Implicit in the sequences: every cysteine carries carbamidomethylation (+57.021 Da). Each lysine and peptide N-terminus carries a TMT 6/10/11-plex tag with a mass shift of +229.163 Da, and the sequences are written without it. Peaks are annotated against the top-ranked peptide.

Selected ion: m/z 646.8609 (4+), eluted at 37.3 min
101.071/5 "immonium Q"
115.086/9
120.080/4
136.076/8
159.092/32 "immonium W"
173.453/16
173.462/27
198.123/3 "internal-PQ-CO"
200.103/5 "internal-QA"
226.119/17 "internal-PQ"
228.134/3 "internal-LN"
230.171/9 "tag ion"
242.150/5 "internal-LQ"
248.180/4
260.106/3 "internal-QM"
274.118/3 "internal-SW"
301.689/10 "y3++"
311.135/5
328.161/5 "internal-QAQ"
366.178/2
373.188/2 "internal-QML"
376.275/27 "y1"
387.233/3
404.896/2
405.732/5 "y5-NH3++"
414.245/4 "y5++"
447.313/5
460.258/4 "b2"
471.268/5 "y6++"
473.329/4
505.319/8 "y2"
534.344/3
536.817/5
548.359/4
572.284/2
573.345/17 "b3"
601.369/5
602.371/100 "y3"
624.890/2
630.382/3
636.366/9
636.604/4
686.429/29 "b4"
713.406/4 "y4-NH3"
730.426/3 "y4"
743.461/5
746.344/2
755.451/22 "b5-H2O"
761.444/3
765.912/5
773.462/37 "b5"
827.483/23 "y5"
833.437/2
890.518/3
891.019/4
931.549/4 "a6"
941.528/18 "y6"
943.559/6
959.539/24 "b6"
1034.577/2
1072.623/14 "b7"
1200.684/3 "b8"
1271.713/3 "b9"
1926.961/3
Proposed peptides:
1. ETLISWLQAQMLNPQPEK | 99%
Formula: C111[13C]8H192N26[15N]2O33S; Monoisotopic mass: 2583.4136 Da; Explained intensity: 74%; Bond coverage: 14 of 17; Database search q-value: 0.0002; From protein: Exportin-T (XPOT, O43592); Taxon: Homo sapiens; Stretches of unproven order: E1-T2, Q10-L12

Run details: The sample was obtained from Homo sapiens. The sample: material: sperm from semen; clinical group: normal. Peptides were produced with trypsin as the protease. Instrument: Orbitrap Fusion (fragmentation by HCD).